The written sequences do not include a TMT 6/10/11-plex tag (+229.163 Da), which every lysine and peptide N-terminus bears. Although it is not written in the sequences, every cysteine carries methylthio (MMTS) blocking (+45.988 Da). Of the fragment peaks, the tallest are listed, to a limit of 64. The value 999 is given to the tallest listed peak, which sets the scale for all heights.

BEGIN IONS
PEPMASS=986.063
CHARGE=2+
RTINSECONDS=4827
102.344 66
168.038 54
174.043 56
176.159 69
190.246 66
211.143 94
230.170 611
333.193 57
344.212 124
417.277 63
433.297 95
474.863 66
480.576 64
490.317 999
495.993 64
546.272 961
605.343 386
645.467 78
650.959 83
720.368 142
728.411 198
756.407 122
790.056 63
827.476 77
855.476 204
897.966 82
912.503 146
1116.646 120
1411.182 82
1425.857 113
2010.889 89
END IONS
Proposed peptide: NSDPLVGIILDN(deam)GGK (very strong, 99%)
Calculated mass: 1970.1090 Da
Explained intensity: 80%
Bonds covered: 9 of 14
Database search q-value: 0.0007
Source protein: Collagen alpha-1(XIV) chain (COL14A1, G1T933)
Protein positions: 1312-1326
Taxon: Oryctolagus cuniculus
Peaks accounted for: y2+ = 433.297, y3+ = 490.317, y4+ = 605.343, y5+ = 720.368, y9+ = 1116.646, y12+ = 1425.857, b1+ = 344.212, b3+ = 546.272, b5+ = 756.407, b6+ = 855.476, b7+ = 912.503, a5+ = 728.411, a6+ = 827.476, internal-PL = 211.143, tag ion = 230.170

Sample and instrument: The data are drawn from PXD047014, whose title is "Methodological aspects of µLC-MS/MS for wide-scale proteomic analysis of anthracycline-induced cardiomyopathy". Biological source: Oryctolagus cuniculus. Recorded for this sample: strain: New Zealand White; material: left ventricular myocardium; tmt channels: daunorubicin-treated and saline control, 3 animals each. Proteolysis was carried out with trypsin. MS instrument: Q Exactive | fragmentation: HCD.